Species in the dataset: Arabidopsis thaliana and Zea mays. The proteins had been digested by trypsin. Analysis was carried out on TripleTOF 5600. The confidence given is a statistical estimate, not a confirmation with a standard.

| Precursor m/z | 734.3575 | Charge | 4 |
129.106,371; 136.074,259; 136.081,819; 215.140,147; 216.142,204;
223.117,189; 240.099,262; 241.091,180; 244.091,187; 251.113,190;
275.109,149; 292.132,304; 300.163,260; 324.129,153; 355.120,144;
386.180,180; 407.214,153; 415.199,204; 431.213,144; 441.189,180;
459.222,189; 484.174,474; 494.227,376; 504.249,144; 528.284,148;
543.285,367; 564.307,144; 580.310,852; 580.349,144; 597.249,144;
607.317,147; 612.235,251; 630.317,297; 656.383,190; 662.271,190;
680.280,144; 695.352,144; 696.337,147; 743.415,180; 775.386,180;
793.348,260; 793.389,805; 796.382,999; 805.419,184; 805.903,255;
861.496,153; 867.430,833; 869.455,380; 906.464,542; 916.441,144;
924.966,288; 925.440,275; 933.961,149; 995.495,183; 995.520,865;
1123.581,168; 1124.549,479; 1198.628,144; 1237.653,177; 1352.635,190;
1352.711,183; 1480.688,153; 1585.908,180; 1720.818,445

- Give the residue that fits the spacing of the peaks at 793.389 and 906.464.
  Gap of 113.075 observed, consistent with residue mass 113.084 for leucine or isoleucine (L/I).

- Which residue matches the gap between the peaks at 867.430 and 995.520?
  The spacing of 128.090 matches lysine (K), whose residue mass is 128.095.

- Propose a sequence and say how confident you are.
  YSKDIGEIYQQEQDLEKATDYLER
Confidence: 0.99
Competing matches: none found

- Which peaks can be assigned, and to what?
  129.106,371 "n/a"; 136.074,259 "Y immonium"; 136.081,819 "n/a"; 215.140,147 "n/a"; 216.142,204 "n/a";
223.117,189 "a2"; 240.099,262 "n/a"; 241.091,180 "n/a"; 244.091,187 "int QD"; 251.113,190 "b2";
275.109,149 "n/a"; 292.132,304 "int YQ"; 300.163,260 "int IGE"; 324.129,153 "n/a"; 355.120,144 "n/a";
386.180,180 "n/a"; 407.214,153 "n/a"; 415.199,204 "n/a"; 431.213,144 "n/a"; 441.189,180 "n/a";
459.222,189 "n/a"; 484.174,474 "n/a"; 494.227,376 "b4"; 504.249,144 "n/a"; 528.284,148 "n/a";
543.285,367 "n/a"; 564.307,144 "n/a"; 580.310,852 "y4"; 580.349,144 "n/a"; 597.249,144 "n/a";
607.317,147 "b5"; 612.235,251 "n/a"; 630.317,297 "n/a"; 656.383,190 "n/a"; 662.271,190 "n/a";
680.280,144 "n/a"; 695.352,144 "y5"; 696.337,147 "n/a"; 743.415,180 "n/a"; 775.386,180 "b7-H2O";
793.348,260 "n/a"; 793.389,805 "b7"; 796.382,999 "y6"; 805.419,184 "y13++"; 805.903,255 "n/a";
861.496,153 "n/a"; 867.430,833 "y7"; 869.455,380 "y14++"; 906.464,542 "b8"; 916.441,144 "n/a";
924.966,288 "y15-NH3++"; 925.440,275 "n/a"; 933.961,149 "n/a"; 995.495,183 "n/a"; 995.520,865 "y8";
1123.581,168 "n/a"; 1124.549,479 "y9"; 1198.628,144 "n/a"; 1237.653,177 "y10"; 1352.635,190 "y11";
1352.711,183 "n/a"; 1480.688,153 "y12"; 1585.908,180 "n/a"; 1720.818,445 "y14-NH3"

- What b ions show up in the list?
  b2, b4, b5, b7 and b8.